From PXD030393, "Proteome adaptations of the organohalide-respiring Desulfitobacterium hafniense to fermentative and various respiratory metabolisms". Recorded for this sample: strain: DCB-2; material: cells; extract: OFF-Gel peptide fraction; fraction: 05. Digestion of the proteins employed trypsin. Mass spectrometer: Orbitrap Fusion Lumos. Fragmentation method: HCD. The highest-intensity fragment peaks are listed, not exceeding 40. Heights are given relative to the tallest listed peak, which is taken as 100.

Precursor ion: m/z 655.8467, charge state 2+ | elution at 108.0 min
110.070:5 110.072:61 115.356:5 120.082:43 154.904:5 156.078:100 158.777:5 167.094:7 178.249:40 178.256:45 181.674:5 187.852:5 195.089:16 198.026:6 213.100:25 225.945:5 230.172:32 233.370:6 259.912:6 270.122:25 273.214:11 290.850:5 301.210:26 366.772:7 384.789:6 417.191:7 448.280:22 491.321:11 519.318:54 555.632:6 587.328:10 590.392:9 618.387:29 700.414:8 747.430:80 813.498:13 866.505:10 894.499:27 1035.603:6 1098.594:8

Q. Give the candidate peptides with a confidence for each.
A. [TMT6plex]-AFAVEFFGGH, almost certain, 99%

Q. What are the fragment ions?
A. immonium H = 110.07; immonium F = 120.08; y1 = 156.08; y2-H2O = 195.09; y2 = 213.10; intact tag = 230.17; y3 = 270.12; a1 = 273.21; b1 = 301.21; y4 = 417.19; b2 = 448.28; a3 = 491.32; b3 = 519.32; a4 = 590.39; b4 = 618.39; b5 = 747.43; a6 = 866.51; b6 = 894.50; b8 = 1098.59

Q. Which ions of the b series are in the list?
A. b1, b2, b3, b4, b5, b6 and b8.

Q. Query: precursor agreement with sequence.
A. Calculated m/z 655.8402 implies an error of +9.9 ppm.